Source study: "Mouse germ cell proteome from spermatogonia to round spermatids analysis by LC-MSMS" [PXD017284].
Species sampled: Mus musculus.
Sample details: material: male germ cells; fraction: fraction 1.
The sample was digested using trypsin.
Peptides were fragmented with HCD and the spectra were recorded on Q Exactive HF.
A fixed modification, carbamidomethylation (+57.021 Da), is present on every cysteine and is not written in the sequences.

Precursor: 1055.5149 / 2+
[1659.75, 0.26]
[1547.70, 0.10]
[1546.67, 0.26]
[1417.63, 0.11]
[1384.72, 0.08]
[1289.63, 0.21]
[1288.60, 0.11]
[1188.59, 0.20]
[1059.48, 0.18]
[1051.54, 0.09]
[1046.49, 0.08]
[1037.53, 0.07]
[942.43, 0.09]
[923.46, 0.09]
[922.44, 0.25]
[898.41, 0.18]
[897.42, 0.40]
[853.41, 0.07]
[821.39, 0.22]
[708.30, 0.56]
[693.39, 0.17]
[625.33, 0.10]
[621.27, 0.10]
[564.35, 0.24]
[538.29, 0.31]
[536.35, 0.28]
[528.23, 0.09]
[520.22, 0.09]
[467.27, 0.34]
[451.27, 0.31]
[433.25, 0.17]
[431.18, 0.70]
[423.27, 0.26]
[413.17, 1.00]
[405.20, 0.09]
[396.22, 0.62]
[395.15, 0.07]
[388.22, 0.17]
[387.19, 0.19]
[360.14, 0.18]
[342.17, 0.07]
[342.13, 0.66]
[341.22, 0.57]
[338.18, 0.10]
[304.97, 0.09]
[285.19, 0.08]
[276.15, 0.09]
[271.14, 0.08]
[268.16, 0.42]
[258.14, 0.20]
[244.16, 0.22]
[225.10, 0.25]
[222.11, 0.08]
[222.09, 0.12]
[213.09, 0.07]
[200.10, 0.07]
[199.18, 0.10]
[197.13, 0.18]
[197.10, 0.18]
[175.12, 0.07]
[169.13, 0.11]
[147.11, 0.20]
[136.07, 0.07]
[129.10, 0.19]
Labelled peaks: y1 +K = 147.11, y2 +E = 276.15, y3 +E = 405.20, y4 +D = 520.22, y5 +T = 621.27, y6 +S = 708.30, y7 +I = 821.39, y8 +T = 922.44, y9 +H = 1059.48, y11 +TQ = 1288.60, y12 +E = 1417.63, y13 +E = 1546.67, y14 +L = 1659.75, y16^2 +SH = 942.43, b4 = 451.27, b5 +L = 564.35, b6 +E = 693.39, b8 +ET = 923.46, b9 +Q = 1051.54, b10 +H = 1188.59, b11 +T = 1289.63, b15^2 = 853.41, y1-H2O = 129.10, y2-H2O = 258.14, y3-H2O = 387.19, b4-H2O = 433.25, b12-H2O = 1384.72, a2 = 199.18, a4 = 423.27, a5 = 536.35, parent-H2O^2 = 1046.49, internal LSH = 338.18, internal EET-H2O = 342.13, internal EET = 360.14
First choice: LLSHLEETQHTISTDEEK, probability 0.99
PTMs: none
Molecular formula: C89H144N24O35
Monoisotopic mass: 2109.0226 Da
Explained intensity: 48%
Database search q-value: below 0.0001
Protein match: Rho guanine nucleotide exchange factor 1 (Arhgef1, Q61210)
Protein's organism: Mus musculus
Measured neutral mass: 2109.015 Da